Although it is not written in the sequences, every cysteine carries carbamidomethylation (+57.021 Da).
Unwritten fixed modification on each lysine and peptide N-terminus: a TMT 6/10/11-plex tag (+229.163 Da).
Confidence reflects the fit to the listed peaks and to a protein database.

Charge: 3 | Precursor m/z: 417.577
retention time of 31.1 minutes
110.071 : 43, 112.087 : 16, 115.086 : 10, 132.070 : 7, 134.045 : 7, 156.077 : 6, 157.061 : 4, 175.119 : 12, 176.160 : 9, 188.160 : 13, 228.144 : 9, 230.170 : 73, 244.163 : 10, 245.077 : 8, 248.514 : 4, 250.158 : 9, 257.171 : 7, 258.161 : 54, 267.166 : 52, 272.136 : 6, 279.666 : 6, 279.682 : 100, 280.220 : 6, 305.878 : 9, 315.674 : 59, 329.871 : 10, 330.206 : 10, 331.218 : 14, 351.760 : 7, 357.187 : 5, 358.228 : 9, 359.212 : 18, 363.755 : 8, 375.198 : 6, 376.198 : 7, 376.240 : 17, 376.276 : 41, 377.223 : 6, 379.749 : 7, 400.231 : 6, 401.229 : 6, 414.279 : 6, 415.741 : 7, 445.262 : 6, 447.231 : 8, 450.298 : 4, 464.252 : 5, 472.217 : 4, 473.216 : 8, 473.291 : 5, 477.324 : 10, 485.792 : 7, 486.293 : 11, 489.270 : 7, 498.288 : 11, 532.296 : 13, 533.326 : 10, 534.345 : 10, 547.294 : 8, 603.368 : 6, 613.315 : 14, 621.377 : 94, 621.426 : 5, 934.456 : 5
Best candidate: ERN[Deamidated]SGTK 99%
Molecular formula: C46[13C]8H93N13[15N]2O18
Cleavages seen: 6 of 6
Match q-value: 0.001
Protein: NADH dehydrogenase [ubiquinone] flavoprotein 1, mitochondrial (NDUFV1, P49821)
Location: 268-274
Taxon: Homo sapiens
Neutral mass: 1249.709 Da
Stretches of unproven order: none
Interpreted peaks: 112.087 immonium R-NH3 | 230.170 cleaved tag | 258.161 b2++ | 315.674 b3++ | 331.218 a1 | 359.212 b1 | 376.276 y1 | 477.324 y2 | 498.288 b2-NH3 | 534.345 y3 | 603.368 y4-H2O | 613.315 b3-NH3 | 621.377 y4

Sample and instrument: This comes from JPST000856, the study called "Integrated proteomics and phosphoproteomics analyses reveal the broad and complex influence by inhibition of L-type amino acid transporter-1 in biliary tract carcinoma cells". The sample was obtained from Homo sapiens. The sample: strain: KKU-100; material: biliary tract cancer cells; extract: whole proteome. Peptides were generated by digestion with trypsin. The instrument in this experiment was Q Exactive.